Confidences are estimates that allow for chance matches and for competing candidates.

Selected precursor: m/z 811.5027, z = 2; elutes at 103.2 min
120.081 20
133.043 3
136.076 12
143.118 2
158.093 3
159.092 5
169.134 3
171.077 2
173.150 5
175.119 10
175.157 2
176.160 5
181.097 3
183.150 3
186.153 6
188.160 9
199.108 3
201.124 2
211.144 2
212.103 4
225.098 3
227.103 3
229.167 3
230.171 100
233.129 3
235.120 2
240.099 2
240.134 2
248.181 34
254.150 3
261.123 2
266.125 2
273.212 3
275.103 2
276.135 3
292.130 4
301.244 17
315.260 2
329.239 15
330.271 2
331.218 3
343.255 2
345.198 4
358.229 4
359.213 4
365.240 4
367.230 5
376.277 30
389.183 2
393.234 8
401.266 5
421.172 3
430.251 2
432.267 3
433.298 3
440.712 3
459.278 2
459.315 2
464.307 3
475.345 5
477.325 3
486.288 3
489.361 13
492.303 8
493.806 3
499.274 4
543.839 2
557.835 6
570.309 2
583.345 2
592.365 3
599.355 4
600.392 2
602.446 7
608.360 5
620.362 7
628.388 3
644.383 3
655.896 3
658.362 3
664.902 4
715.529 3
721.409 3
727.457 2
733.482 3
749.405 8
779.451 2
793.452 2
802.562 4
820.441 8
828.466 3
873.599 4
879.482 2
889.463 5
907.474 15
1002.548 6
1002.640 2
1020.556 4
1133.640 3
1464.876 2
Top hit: [TMT6plex]-VYQEASIILK[TMT6plex]
P(correct): 99%
Share of listed intensity explained: 49%; Backbone bonds with an ion: 9 of 9; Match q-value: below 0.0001; Protein's organism: Mus musculus; Order not fixed by the main ion series: none
Ion assignments: 376.277: y1, 489.361: y2, 602.446: y3, 715.529: y4, 802.562: y5, 873.599: y6, 1002.640: y7, 329.239: b1, 492.303: b2, 620.362: b3, 749.405: b4, 820.441: b5, 907.474: b6, 1020.556: b7, 1133.640: b8, 889.463: b6-H2O, 1002.548: b7-H2O, 301.244: a1, 464.307: a2, 592.365: a3, 721.409: a4, 879.482: a6, 421.172: internal-YQE, 136.076: imm. Y, 230.171: tag ion

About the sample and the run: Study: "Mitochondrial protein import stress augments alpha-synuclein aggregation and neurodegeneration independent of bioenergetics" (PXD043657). Organism(s): Mus musculus. Digestion: trypsin. Data acquired on Orbitrap Fusion Lumos.